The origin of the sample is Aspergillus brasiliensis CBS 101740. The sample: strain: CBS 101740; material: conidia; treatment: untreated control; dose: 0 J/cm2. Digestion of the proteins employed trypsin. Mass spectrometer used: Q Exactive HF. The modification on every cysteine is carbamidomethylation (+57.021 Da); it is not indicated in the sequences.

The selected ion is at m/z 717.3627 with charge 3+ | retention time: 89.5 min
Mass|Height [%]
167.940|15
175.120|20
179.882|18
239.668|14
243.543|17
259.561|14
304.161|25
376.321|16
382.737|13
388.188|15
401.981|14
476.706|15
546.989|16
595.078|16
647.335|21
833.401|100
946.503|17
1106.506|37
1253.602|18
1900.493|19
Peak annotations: {"y1": 175.120, "y2": 304.161, "y5": 647.335, "y7": 833.401, "y8": 946.503, "y9": 1106.506, "y10": 1253.602}
Ranked matches:
#1 AAIDGGLSVIFCIGETLEER (90%)
Modified residues: only the fixed ones | Monoisotopic mass: 2149.0725 Da | Mass error: -2.9 ppm | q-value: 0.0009 | Source protein: Triosephosphate isomerase (ASPBRDRAFT_165916, A0A1L9UZR2) | Species: Aspergillus brasiliensis | Order taken from the database: A1-I10, G14-E15, T16-E18